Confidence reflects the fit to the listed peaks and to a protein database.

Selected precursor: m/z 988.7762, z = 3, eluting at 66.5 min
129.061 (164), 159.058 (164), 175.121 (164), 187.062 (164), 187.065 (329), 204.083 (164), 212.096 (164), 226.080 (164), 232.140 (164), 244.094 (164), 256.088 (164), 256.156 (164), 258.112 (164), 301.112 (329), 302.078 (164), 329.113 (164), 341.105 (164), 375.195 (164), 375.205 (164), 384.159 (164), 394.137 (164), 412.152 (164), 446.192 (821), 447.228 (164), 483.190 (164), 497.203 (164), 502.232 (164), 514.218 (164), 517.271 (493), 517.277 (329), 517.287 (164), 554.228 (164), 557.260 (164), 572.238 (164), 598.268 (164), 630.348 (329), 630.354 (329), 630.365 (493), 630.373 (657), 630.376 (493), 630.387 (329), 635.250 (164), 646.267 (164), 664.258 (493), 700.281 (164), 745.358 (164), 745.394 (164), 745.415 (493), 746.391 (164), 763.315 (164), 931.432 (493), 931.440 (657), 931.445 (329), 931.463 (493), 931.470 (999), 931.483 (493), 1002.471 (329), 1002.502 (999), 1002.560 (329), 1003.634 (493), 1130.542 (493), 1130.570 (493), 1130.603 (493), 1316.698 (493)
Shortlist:
- GADGSEFVGEGADGAAAADGEGAAGEDLAAAER | 90%
Mods: none | Elemental formula: C119H182N36O53 | Theoretical neutral mass: 2963.2653 Da | Precursor error: +14.0 ppm | Intensity explained: 20% | Bond coverage: 12 of 32 | Neutral mass: 2963.307 Da | Residues the ladder does not order: G1-D3, S5-F7, G9-E21, G22-A23, G25-E26, A31-E32
Peak assignments: [(175.121, "y1"), (226.080, "b3-H2O"), (244.094, "b3"), (301.112, "b4"), (375.195, "y3"), (517.271, "y5"), (557.260, "y12-NH3++"), (630.354, "y6"), (664.258, "b7"), (745.394, "y7"), (763.315, "b8"), (931.445, "y9"), (1002.471, "y10"), (1130.542, "y12")]

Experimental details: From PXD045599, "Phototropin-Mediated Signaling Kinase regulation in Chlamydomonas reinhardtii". Taxon: Chlamydomonas reinhardtii. For digestion, trypsin was used. The experiment used TripleTOF 5600 as its mass spectrometer.